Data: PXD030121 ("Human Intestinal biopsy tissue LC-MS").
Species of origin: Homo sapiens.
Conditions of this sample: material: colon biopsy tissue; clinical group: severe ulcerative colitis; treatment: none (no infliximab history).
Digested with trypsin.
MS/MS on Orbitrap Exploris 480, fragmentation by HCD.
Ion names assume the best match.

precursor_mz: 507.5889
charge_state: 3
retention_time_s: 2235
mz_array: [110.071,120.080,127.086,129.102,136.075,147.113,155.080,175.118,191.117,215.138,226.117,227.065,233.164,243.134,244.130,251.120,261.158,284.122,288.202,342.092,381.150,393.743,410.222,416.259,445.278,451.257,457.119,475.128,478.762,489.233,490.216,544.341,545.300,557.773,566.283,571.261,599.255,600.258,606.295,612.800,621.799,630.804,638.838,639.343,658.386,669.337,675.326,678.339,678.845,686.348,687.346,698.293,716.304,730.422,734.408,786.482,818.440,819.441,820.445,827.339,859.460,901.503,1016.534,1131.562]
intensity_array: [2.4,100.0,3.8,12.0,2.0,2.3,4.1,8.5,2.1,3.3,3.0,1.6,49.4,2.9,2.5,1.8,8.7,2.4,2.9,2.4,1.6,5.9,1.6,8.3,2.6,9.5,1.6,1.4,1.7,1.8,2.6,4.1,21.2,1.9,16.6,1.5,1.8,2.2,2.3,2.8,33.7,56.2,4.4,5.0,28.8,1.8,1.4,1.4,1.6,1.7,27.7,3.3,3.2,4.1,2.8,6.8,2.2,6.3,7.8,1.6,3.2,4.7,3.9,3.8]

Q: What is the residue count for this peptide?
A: The peptide is 12 residues long.

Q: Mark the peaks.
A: 175.118 (y1 +R); 288.202 (y2 +I); 416.259 (y3 +Q); 545.300 (y4 +E); 658.386 (y5 +L); 786.482 (y6 +K); 393.743 (y6²⁺); 901.503 (y7 +D); 451.257 (y7²⁺); 1016.534 (y8 +D); 1131.562 (y9 +D); 566.283 (y9²⁺); 630.804 (y10²⁺ +E); 687.346 (y11²⁺ +L); 261.158 (b2 +FL); 557.773 (y9-NH3²⁺); 621.799 (y10-H2O²⁺); 678.339 (y11-H2O²⁺); 233.164 (a2); 215.138 (LE-CO internal); 243.134 (LE internal); 244.130 (DK internal); 475.128 (EDDD internal); 120.080 (F immonium); 678.845 (y11-H2O²⁺ 13C)

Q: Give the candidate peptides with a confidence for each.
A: FLEDDDKLEQIR 0.99